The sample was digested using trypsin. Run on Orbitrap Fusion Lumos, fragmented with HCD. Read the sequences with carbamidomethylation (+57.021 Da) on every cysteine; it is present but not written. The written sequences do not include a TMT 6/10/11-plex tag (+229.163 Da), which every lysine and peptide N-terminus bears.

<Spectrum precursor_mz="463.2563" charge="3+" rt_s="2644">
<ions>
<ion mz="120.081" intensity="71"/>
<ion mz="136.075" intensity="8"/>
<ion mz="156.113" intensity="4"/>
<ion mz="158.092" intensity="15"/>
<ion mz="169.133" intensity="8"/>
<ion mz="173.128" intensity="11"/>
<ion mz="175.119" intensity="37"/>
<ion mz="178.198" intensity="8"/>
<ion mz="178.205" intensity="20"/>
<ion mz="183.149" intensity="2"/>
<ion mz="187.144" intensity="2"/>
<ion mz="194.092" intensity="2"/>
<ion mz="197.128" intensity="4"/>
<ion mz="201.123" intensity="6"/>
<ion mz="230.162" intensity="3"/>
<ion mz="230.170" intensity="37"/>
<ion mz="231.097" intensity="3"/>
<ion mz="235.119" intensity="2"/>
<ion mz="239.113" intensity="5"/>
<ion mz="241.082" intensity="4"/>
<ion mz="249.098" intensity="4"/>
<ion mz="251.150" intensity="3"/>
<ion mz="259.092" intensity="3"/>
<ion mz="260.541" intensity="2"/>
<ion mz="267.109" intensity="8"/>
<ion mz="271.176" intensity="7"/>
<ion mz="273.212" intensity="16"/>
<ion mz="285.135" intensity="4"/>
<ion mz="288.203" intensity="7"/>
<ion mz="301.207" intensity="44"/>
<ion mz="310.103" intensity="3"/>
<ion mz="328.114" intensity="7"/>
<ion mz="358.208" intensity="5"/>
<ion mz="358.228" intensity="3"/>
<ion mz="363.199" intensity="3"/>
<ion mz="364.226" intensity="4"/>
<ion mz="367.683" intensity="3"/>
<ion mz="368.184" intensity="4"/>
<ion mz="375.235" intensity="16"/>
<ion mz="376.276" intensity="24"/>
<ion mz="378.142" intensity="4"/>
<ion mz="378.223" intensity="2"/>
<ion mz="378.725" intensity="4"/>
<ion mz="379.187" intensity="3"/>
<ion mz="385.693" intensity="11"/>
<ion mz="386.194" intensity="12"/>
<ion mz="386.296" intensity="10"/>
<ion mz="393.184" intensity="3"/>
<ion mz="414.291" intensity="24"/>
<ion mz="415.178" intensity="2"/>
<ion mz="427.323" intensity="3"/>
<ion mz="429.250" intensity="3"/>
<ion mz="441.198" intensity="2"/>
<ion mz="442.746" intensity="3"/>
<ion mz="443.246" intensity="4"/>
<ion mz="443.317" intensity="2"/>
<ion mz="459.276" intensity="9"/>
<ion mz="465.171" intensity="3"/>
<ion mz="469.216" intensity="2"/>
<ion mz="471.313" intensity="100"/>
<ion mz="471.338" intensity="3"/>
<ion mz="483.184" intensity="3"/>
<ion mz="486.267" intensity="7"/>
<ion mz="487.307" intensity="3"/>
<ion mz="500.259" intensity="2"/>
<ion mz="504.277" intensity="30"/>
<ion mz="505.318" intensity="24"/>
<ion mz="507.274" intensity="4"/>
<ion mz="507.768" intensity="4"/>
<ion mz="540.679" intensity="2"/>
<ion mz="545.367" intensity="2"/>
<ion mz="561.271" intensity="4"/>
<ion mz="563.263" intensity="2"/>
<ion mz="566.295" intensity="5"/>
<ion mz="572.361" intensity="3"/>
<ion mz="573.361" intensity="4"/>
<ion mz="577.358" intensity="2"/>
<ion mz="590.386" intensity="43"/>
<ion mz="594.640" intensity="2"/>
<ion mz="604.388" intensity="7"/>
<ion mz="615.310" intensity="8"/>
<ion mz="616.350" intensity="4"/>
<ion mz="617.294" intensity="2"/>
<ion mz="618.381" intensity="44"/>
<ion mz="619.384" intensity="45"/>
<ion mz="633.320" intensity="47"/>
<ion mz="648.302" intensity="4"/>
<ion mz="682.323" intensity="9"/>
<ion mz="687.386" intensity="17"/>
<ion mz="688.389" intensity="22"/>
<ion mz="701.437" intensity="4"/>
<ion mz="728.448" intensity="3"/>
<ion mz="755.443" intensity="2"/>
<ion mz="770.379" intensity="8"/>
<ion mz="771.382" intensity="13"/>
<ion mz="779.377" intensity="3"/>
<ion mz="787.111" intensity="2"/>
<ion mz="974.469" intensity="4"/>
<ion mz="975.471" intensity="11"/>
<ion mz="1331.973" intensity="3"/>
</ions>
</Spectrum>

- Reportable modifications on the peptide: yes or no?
  No modifications to list.

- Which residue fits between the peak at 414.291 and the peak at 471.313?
  Gap of 57.022 observed, consistent with residue mass 57.021 for glycine (G).

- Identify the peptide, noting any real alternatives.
  AIGFHEESLR
Confidence in the match: 0.99

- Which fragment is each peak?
    120.081 immonium F
  158.092 y1-17
  173.128 int. SL-28
  175.119 y1
  201.123 int. SL
  230.170 tag ion
  231.097 int. EE-28
  239.113 int. HE-28
  241.082 int. EE-18
  249.098 int. HE-18
  259.092 int. EE
  267.109 int. HE
  271.176 y2-17
  273.212 a1
  285.135 int. FH
  288.203 y2
  301.207 b1
  358.208 y3-17
  375.235 y3
  378.223 b5(2+)
  385.693 y6(2+)
  386.296 a2
  414.291 b2
  442.746 b6(2+)
  443.317 a3
  471.313 b3
  483.184 int. HEES
  486.267 y4-18
  504.277 y4
  590.386 a4
  615.310 y5-18
  618.381 b4
  633.320 y5
  755.443 b5
  770.379 y6
  974.469 y8